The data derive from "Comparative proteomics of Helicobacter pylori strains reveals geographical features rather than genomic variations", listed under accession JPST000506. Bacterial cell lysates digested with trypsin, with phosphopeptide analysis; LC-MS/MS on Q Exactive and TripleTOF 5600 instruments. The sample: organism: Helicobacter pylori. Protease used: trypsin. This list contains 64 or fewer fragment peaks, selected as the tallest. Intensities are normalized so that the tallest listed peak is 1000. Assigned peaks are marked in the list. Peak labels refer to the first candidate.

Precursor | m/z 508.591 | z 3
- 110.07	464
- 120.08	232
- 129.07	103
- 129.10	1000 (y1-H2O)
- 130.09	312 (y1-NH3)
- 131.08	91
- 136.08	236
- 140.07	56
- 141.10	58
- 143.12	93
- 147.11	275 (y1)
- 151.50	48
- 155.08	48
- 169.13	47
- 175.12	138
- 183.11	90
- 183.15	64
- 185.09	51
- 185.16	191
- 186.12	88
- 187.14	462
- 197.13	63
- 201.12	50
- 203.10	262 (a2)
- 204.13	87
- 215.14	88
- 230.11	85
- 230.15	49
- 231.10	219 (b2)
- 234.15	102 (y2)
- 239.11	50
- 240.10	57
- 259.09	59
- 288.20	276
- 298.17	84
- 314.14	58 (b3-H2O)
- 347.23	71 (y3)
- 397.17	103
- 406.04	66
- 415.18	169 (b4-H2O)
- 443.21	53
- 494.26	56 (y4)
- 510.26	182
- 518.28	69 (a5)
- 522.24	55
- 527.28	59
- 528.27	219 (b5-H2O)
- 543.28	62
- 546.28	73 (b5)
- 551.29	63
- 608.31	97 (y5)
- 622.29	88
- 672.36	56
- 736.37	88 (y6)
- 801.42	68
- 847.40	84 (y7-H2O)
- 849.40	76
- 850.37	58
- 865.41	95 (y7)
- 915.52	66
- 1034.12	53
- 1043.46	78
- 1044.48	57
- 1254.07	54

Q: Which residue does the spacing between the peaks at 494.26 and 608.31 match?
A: Taking the difference yields 114.05, in agreement with asparagine (N), residue mass 114.04.

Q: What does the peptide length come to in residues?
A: It has 13 residues.

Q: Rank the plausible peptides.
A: TETTLIEQNM(ox)LSK
Confidence: 0.99

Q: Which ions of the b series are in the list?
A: b2 and b5.